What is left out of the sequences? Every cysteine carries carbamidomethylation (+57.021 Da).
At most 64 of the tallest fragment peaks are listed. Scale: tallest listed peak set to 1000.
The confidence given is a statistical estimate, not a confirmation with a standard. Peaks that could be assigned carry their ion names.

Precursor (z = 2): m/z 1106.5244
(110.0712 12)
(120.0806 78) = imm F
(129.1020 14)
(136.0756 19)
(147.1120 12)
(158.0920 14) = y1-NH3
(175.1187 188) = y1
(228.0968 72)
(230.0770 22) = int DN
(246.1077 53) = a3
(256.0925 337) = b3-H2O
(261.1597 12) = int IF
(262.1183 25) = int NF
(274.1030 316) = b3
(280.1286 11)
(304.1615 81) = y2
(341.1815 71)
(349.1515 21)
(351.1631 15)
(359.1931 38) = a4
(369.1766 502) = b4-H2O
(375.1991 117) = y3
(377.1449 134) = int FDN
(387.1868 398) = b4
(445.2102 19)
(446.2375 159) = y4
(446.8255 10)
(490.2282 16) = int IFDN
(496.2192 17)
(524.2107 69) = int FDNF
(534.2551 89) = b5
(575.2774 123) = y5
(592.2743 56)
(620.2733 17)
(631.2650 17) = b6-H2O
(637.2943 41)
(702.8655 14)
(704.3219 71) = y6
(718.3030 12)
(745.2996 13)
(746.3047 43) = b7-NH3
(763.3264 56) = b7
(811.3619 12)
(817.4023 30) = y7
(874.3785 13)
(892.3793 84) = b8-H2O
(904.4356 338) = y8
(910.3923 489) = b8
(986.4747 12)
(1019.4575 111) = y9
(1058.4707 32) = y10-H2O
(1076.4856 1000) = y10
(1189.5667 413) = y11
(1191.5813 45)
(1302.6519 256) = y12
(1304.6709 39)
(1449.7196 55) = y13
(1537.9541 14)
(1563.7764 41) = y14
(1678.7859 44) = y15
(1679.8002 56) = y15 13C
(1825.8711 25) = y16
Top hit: [Formyl]-SGTIFDNFLIGDSIEEAAER
Posterior probability: 90%
PTMs: formylation on the N-terminus
Chemical formula: C96H146N24O36
Theoretical neutral mass: 2211.0332 Da
Error: +0.5 ppm
Backbone bonds with an ion: 17 of 19
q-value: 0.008
Protein match: Calreticulin (LOC118281274, A0A2H1WNA6)
Position in protein: 323-342
Organism: Spodoptera frugiperda
Measured neutral mass: 2211.034 Da
Residues the ladder does not order: S1-T3

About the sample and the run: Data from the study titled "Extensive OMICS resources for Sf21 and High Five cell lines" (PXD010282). Species in the dataset: Spodoptera frugiperda and Trichoplusia ni. Experimental condition: strain: Sf21; material: cells; extract: tryptic peptides, high pH reversed-phase prefractionated; method: MaxQuant Andromeda peak list, HCD FTMS. Digestion enzyme: trypsin. The software merged each recognised isotope cluster into one peak at charge 1.